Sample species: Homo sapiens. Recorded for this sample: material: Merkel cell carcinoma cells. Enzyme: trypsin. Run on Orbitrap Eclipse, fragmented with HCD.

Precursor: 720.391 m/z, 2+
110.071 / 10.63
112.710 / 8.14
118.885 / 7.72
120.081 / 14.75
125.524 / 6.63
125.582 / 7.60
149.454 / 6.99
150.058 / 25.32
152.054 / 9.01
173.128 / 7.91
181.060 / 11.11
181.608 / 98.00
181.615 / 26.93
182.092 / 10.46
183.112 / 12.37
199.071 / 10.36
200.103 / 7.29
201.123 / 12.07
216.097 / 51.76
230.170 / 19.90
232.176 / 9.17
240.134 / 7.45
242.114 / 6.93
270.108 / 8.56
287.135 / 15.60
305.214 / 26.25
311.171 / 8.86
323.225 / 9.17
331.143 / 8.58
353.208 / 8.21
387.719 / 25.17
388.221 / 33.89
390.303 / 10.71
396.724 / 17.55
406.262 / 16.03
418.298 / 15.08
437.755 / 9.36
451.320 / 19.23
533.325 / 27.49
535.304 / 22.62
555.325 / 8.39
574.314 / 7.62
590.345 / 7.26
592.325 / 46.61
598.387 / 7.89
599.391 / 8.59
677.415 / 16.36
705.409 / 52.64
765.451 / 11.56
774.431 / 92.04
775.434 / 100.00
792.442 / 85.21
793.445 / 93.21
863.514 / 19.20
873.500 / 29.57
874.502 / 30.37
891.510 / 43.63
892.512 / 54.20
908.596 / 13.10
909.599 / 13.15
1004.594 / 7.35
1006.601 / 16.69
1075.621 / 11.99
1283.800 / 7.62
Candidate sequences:
1. (tmtpro)-TEGLSVLSQAM 0.99
PTMs: a TMTpro tag on the N-terminus
Molecular formula: C55[13C]7H107N13[15N]2O21S
Calculated monoisotopic mass: 1438.7662 Da
Matched intensity: 37%
Cleavages seen: 8 of 10
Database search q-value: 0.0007
From protein: Eukaryotic translation initiation factor 2 subunit 1 (EIF2S1, P05198)
Location: 245-255
Specificity: one end was not made by the enzyme
What each peak is: 150.058 is y1, 406.262 is b1, 535.304 is b2, 592.325 is b3, 705.409 is b4, 792.442 is b5, 891.510 is b6, 1004.594 is b7, 331.143 is y3-H2O, 574.314 is b3-H2O, 774.431 is b5-H2O, 873.500 is b6-H2O, 677.415 is a4, 863.514 is a6, 287.135 is internal SQA, 305.214 is tag ion, 874.502 is b6-H2O isotope